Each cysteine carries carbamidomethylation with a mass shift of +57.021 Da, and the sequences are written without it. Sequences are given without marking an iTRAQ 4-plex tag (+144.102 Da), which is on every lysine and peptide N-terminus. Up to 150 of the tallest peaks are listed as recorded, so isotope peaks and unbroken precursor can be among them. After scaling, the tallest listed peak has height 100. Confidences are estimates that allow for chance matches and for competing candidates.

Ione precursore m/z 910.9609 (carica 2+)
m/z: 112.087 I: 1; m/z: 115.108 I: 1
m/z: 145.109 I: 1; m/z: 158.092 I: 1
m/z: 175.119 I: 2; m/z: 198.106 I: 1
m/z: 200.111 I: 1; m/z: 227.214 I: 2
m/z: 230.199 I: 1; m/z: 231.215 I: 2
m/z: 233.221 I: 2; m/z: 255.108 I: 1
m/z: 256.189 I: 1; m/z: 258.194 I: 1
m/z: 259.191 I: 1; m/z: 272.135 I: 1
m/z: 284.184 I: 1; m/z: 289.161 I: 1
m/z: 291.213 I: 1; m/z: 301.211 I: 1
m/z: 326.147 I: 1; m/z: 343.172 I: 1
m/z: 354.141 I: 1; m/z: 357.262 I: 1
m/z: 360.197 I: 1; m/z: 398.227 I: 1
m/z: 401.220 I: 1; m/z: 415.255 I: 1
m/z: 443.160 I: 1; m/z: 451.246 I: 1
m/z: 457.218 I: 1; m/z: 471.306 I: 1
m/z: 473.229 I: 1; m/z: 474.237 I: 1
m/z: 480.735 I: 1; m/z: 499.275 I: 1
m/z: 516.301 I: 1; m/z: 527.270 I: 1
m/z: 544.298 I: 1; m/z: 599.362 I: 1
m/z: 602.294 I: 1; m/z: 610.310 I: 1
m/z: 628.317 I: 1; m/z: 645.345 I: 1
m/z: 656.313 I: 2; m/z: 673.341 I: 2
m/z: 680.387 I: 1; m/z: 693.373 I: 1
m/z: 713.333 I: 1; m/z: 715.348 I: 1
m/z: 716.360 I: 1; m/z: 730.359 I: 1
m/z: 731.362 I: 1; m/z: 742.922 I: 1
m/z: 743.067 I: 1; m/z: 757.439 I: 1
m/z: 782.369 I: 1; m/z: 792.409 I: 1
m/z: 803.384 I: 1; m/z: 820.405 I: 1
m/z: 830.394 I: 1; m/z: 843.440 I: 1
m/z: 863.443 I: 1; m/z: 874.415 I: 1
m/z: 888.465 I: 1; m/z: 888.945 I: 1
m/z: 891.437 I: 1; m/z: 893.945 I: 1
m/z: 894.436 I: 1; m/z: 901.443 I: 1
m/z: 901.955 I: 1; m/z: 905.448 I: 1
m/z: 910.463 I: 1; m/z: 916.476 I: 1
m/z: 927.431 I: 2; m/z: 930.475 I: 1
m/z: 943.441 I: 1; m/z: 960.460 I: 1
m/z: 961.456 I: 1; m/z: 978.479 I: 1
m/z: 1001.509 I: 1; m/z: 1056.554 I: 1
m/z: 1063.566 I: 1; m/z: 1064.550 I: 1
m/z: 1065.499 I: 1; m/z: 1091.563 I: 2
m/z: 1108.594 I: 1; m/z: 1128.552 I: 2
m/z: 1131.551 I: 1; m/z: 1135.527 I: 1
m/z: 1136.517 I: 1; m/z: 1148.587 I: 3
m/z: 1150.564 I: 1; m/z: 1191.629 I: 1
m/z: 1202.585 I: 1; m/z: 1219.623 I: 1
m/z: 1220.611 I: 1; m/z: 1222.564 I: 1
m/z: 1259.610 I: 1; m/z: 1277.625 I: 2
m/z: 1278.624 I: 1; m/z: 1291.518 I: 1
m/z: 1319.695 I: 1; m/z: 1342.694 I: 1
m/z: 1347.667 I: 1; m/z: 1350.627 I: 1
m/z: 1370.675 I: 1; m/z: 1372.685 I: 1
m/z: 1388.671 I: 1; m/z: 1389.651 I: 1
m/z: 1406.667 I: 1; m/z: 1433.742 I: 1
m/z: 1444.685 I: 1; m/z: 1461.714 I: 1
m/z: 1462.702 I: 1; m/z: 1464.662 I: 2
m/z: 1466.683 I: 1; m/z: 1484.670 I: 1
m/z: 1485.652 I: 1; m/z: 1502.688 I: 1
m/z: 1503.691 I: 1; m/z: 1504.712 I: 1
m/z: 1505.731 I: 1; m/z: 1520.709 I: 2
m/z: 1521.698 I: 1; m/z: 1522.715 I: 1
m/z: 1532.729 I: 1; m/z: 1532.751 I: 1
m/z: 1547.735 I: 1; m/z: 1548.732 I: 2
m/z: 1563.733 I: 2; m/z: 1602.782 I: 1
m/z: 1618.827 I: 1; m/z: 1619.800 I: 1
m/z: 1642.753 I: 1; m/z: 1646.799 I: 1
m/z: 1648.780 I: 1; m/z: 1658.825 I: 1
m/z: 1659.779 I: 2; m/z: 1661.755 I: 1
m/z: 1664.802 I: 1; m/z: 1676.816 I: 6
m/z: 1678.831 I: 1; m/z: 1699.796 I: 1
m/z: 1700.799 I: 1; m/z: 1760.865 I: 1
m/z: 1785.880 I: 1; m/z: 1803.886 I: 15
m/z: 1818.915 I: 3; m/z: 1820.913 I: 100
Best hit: RNEEFASLQQNANR
Probability correct: 0.90
PTMs: only the fixed ones
Elemental formula: C72[13C]3H121N26[15N]O26
Mass error: +1.4 ppm
Share of listed intensity explained: 65%
Backbone bonds with an ion: 13 of 13
Observed mass: 1819.907 Da
Order taken from the database: none
Assigned peaks: parent (1820.913), y(10) (1148.587), y(11) (1277.625), y(13) (1520.709), b(4) (673.341), y(1) (175.119), b(4)-NH3 (656.313), b(8) (1091.563), parent-H2O²⁺ (901.955), reporter ion (115.108), y(8) (930.475), y(9) (1001.509), b(6) (891.437), b(7)-H2O (960.460), b(13) (1646.799), whole tag (145.109), b(7) (978.479), y(12) (1406.667), a(8) (1063.566), b(5)-NH3 (803.384), b(3) (544.298), b(6)-NH3 (874.415), b(3)-NH3 (527.270), b(9) (1219.623), y(13)-NH3 (1503.691), a(3) (516.301), a(9) (1191.629), y(6) (730.359), b(5) (820.405), b(7)-H2O²⁺ (480.735), y(3) (360.197), y(2)-NH3 (272.135), b(9)²⁺ (610.310), y(7) (843.440), y(5) (602.294), y(4)-NH3 (457.218), a(4) (645.345), b(10) (1347.667), y(12)-NH3 (1389.651), b(11) (1461.714), a(6) (863.443), b(2)-NH3 (398.227), y(6)+i (731.362), y(13)-H2O (1502.688), b(1) (301.211), a(5) (792.409), y(11)-H2O (1259.610), y(1)-NH3 (158.092), b(2) (415.255), b(12) (1532.751), Imm-R-NH3 (112.087), b(11)-NH3 (1444.685), b(7)-H2O+i (961.456), y(12)-H2O (1388.671), y(3)-NH3 (343.172), b(9)-NH3 (1202.585), y(6)-NH3 (713.333), y(2) (289.161), y(10)-NH3 (1131.551), y(11)+i (1278.624)

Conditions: Taxon: Neisseria gonorrhoeae. Conditions of this sample: material: cells; medium: GC agar; time: 20 h growth; extract: whole-cell lysate, tryptic peptides; itraq channels: reference strain ATCC 49226 (114) and three cephalosporin-resistant clinical isolates (115, 116, 117). Proteins were cut into peptides with trypsin. Measurements were performed with Q Exactive as the instrument.